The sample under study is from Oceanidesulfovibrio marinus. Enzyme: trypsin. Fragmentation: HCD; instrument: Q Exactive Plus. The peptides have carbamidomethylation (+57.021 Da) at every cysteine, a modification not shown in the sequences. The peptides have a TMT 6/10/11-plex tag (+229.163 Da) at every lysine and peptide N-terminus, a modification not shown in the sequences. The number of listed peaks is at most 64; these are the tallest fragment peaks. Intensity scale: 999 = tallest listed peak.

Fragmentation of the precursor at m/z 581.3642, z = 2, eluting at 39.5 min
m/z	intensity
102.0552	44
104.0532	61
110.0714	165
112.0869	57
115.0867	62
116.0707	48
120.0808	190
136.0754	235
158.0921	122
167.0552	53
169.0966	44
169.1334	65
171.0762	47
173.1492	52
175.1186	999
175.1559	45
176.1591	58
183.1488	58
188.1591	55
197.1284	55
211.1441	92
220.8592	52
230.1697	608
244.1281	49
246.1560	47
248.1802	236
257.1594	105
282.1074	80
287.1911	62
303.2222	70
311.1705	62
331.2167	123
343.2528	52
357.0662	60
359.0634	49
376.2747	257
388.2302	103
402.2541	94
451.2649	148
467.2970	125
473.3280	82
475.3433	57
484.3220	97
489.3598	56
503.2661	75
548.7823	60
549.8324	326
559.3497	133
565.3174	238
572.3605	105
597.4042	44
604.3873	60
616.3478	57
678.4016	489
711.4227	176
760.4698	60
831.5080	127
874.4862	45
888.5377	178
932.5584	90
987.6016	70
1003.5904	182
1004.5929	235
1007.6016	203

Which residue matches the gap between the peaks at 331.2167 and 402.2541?
Observed 71.0374, residue mass 71.0371, matched to alanine (A).

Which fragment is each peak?
175.1186 y1 +R, 484.3220 y4 +PLV, 597.4042 y5 +L, 760.4698 y6 +Y, 831.5080 y7 +A, 331.2167 b1 +T, 402.2541 b2 +A, 565.3174 b3 +Y, 678.4016 b4 +L, 888.5377 b6 +PL, 987.6016 b7 +V, 158.0921 y1-NH3, 257.1594 y2-NH3, 467.2970 y4-NH3, 303.2222 a1, 572.3605 precursor-H2O++, 112.0869 Imm-R-NH3, 136.0754 Imm-Y, 230.1697 whole tag

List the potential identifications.
1) TAYLPLVR [almost certain]

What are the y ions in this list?
y1, y4, y5, y6 and y7.

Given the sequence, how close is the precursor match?
Since the calculated m/z is 581.3633, the error works out to +1.6 ppm.

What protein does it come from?
Trk system potassium uptake protein TrkA (trkA, A0A6P1ZLZ6), residues 346 to 353.

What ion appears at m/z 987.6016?
The ion at m/z 987.6016 is b7, corresponding to the first 7 residues (TAYLPLV), charge 1+.